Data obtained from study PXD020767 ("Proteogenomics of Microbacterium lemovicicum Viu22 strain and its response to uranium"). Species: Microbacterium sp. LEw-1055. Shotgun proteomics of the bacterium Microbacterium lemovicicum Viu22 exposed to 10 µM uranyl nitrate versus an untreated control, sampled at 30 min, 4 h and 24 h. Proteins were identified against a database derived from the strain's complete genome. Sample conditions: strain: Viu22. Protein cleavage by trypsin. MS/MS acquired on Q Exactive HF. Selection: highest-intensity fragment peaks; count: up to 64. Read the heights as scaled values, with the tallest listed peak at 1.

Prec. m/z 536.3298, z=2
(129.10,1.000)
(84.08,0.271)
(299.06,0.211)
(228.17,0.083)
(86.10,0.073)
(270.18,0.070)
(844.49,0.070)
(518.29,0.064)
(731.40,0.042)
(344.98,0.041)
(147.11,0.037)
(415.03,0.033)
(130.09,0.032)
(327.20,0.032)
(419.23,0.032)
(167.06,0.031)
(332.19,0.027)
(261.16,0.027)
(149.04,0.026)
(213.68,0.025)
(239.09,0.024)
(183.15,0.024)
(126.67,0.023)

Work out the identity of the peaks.
- 147.11: y1 +K
- 261.16: y2 +N
- 332.19: y3 +A
- 419.23: y4 +S
- 518.29: y5 +V
- 731.40: y8 +GGV
- 844.49: y9 +L
- 228.17: b2 +VK
- 129.10: y1-18
- 130.09: y1-17
- 327.20: int. LGGV
- 84.08: imm K-17
- 86.10: imm L/I

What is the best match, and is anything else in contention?
VKLGGVVSANK 99%

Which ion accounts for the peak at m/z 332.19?
m/z 332.19, ion y3, the last 3 residues (ANK), charge 1+.

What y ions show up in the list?
y1, y2, y3, y4, y5, y8 and y9.

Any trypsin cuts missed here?
Missed cleavages: 1; C-terminal to K2.

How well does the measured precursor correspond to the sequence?
Theory gives m/z 536.3297; the error is then +0.2 ppm.